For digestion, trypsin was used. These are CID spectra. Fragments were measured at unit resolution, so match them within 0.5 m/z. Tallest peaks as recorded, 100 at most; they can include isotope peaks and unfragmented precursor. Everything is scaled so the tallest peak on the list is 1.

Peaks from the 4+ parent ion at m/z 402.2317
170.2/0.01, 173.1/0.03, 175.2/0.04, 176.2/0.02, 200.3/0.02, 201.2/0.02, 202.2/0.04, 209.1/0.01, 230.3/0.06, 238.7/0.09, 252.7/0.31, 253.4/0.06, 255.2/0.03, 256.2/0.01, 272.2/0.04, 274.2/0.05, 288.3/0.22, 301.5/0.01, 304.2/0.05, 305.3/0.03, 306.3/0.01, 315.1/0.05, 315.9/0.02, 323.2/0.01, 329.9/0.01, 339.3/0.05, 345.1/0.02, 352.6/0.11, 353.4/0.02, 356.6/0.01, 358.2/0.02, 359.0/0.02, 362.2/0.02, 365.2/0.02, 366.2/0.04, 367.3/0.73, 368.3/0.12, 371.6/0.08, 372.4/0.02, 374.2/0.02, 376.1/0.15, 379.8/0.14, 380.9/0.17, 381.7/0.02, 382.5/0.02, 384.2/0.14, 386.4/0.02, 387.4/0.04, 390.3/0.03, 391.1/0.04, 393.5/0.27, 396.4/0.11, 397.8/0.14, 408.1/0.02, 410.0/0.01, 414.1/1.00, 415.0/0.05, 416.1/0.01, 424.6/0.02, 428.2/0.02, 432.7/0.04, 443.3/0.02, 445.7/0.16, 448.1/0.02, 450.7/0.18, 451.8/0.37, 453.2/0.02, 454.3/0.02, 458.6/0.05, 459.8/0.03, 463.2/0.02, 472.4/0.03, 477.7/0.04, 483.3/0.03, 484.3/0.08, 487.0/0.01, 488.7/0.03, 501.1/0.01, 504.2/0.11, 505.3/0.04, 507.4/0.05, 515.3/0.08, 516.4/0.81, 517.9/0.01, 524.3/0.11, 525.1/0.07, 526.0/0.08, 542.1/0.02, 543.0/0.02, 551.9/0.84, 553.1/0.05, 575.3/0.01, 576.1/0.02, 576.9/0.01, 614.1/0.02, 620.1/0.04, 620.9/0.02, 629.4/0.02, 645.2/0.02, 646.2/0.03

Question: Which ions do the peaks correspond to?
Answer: 175.2 (y1 +R), 272.2 (y2 +P), 629.4 (y3 +K[TMT6plex]), 371.6 (y4++ +L), 451.8 (y5++ +C[Carbamidomethyl]), 516.4 (y6++ +E), 551.9 (y7++ +A), 414.1 (y8+++ +H), 367.3 (b1 +[TMT6plex]-H), 504.2 (b2 +H), 252.7 (b2++), 288.3 (b3++ +A), 352.6 (b4++ +E), 445.7 (b7+++ +C[Carbamidomethyl]LK[TMT6plex]), 397.8 (parent-H2O++++), 368.3 (b1 isotope), 505.3 (b2 isotope)

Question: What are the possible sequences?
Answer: [TMT6plex]-HHAEC[Carbamidomethyl]LK[TMT6plex]PR
Est. probability: 99%

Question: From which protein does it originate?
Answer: Prickle-like protein 2 (Prickle2, Q80Y24), residues 186 to 194.

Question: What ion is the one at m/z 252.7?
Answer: The m/z 252.7 peak is b2++, meaning the first 2 residues (HH), charge 2+.

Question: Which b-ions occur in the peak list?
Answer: b1, b2, b3, b4 and b7.

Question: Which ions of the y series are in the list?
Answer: y1, y2, y3, y4, y5, y6, y7 and y8.